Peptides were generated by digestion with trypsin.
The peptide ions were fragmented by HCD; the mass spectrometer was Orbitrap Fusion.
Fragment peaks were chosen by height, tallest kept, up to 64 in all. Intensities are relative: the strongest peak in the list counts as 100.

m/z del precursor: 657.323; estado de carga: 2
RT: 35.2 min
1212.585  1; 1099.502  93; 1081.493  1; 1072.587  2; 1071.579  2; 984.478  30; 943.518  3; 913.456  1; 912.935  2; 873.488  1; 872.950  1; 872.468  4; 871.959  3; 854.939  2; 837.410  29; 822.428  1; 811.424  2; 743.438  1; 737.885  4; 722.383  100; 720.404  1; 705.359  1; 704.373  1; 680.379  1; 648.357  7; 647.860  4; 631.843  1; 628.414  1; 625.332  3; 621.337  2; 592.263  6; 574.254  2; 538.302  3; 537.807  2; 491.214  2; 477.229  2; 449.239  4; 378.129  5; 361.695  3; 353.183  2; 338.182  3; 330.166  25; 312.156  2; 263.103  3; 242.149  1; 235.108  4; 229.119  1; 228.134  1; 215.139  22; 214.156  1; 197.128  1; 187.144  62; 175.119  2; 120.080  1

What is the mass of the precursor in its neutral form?
Neutral mass = 2 × (m/z − 1.00728) = 1312.631 Da.

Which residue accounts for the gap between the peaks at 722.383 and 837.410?
They sit 115.027 apart, and that matches aspartate (D) (residue mass 115.027).

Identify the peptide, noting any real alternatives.
1. TLDFDPSSIYR 99%

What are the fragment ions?
mz,ion
120.080,Imm-F
175.119,y1
187.144,a2
197.128,b2-H2O
215.139,b2
229.119,int LD
235.108,int DF-CO
263.103,int DF
312.156,b3-H2O
330.166,b3
338.182,y2
353.183,y6-NH3^2+
361.695,y6^2+
378.129,int DFD
491.214,int LDFD
538.302,y4
574.254,b5-H2O
592.263,b5
625.332,y5
704.373,y6-H2O
705.359,y6-NH3
722.383,y6
837.410,y7
984.478,y8
1081.493,y9-H2O
1099.502,y9
1212.585,y10
Probably mixed in: QLQAEDLLNLR/2 at m/z 656.87, with b2 242.149, y5 628.414, y6 743.438, y8 943.518, y9 1071.579